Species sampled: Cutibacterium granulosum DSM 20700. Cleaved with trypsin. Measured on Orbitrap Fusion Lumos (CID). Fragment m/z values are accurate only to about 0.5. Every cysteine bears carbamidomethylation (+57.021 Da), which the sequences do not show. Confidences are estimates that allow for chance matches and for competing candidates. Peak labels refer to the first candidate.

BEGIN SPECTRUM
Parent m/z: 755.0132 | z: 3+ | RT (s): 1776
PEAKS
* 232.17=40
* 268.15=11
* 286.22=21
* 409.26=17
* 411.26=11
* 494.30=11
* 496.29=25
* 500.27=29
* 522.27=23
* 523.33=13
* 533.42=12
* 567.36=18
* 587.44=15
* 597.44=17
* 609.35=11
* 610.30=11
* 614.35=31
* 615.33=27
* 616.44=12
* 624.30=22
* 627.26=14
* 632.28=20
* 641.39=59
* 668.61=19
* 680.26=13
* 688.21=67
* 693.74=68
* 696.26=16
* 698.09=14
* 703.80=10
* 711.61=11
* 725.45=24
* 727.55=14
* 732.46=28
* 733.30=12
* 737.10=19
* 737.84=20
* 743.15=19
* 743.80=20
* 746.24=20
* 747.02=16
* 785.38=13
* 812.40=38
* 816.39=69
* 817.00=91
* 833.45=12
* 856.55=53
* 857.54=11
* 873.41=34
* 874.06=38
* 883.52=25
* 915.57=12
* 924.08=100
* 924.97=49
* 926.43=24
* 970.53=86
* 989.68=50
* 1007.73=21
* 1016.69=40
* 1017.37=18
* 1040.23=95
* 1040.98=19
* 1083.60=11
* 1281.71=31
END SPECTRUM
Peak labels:
y2 232.17
y5 533.42
y6 696.26
y7 833.45
y9^2+ 567.36
y11^2+ 668.61
y12^2+ 703.80
y13^2+ 732.46
y15^2+ 816.39
y16^2+ 873.41
y17^2+ 924.08
y18^2+ 989.68
y19^2+ 1040.23
y19^3+ 693.74
b3 286.22
b6 632.28
b19^2+ 1016.69
b3-H2O 268.15
b5-H2O 500.27
b6-H2O 614.35
Call: LATMTNPAGATTHYHYDADGR [99%]
Intensity explained: 40%
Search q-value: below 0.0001
Observed mass: 2262.018 Da
Order taken from the database: L1-A2, P7-A8, H13-Y14, D17-D19, G20-R21